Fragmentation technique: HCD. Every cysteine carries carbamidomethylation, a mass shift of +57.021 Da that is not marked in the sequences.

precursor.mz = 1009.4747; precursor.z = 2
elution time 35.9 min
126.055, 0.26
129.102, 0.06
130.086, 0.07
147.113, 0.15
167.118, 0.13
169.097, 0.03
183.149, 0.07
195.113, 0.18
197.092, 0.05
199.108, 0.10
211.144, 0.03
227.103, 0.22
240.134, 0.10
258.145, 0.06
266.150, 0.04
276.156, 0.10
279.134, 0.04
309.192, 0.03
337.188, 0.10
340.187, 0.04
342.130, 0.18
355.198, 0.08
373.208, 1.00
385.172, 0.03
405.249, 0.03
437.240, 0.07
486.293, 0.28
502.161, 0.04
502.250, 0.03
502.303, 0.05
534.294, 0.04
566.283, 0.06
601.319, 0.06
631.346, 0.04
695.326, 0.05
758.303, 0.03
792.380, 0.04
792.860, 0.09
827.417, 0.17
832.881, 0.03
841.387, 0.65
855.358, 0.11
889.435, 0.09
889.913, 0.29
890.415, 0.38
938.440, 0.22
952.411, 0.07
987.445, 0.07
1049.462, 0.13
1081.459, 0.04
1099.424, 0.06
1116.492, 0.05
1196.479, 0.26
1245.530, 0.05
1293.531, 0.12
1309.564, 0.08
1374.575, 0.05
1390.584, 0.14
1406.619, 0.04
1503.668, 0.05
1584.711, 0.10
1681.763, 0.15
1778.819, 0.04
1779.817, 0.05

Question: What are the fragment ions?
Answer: y3 (373.208), y14^2 (841.387), y15^2+i (890.415), y15^2 (889.913), y4 (486.293), y16^2 (938.440), internal PE (227.103), internal PED (342.130), internal PP (195.113), y7 (827.417), y1 (147.113), y14 (1681.763), internal PP-28 (167.118), b4 (337.188), y13 (1584.711), y2 (276.156), b3 (240.134), internal PE-28 (199.108), y13^2 (792.860), y3-18 (355.198), internal PPIE (437.240), y1-17 (130.086), y8 (987.445), internal PI-28 (183.149), y2-18 (258.145), y5 (601.319), internal PPIEE (566.283), y1-18 (129.102), internal PPIEEE (695.326), internal PPPPI (502.303), y10 (1245.530), y15+i (1779.817), y9 (1116.492), y11 (1374.575), internal CPED (502.161), y15 (1778.819), internal APP (266.150), internal PPPPIE (631.346), internal PPPIE (534.294), internal PIE (340.187), internal PPPI (405.249), internal PIEEEC (758.303), internal PI (211.144), a4 (309.192), internal AP (169.097)

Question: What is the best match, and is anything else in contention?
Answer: AAPPPPIEEECPEDLPEK - 99%

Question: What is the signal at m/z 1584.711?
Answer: The signal at m/z 1584.711 is annotated y13: the last 13 residues (PIEEECPEDLPEK), charge 1+.